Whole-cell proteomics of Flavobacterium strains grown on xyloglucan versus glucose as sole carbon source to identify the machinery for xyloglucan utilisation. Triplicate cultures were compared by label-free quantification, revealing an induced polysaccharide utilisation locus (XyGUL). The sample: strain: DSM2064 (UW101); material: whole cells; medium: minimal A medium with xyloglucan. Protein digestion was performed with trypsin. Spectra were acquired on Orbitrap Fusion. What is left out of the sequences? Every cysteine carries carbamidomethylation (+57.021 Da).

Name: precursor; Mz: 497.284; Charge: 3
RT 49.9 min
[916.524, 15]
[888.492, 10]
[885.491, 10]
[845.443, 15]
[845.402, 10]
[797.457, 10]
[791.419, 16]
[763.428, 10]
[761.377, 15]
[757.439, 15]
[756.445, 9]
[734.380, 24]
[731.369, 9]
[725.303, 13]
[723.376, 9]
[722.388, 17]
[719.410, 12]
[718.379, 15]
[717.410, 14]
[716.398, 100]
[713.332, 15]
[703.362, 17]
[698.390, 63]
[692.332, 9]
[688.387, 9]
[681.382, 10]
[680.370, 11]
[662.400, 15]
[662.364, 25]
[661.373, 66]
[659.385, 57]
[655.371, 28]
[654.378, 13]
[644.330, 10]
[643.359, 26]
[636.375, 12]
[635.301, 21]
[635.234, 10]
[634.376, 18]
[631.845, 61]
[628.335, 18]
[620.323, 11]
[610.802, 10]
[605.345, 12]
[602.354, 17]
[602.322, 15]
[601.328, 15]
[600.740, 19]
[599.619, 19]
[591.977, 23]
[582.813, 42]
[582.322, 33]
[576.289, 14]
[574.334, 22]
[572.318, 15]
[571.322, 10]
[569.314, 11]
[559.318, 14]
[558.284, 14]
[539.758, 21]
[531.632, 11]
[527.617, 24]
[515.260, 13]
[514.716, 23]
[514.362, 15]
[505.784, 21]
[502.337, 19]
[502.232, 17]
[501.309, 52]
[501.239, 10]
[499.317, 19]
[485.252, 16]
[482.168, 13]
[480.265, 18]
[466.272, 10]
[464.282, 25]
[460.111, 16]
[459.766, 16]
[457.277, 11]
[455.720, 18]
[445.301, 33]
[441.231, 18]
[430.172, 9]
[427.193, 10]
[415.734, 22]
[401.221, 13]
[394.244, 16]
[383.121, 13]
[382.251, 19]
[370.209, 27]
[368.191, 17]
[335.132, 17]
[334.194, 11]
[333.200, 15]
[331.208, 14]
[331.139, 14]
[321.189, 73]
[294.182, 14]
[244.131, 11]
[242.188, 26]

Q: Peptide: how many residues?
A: 16 amino acid residues.

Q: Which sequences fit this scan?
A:
- LKGFGASIGGTGLVGR [99%]

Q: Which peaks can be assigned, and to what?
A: 242.188 (b2); 321.189 (y7-H2O 2+); 331.208 (y3); 501.309 (y5); 571.322 (b13-H2O 2+); 574.334 (b6); 602.354 (y6); 643.359 (b7-H2O); 644.330 (b7-NH3); 659.385 (y7); 661.373 (b7); 680.370 (y15-NH3 2+); 698.390 (y8-H2O); 716.398 (y8); 756.445 (b8-H2O); 757.439 (b8-NH3); 888.492 (b10); 916.524 (y10)

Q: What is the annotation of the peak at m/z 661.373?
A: The peak at m/z 661.373 is b7: the first 7 residues (LKGFGAS), charge 1+.

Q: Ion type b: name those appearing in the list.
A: b2, b6, b7 and b10.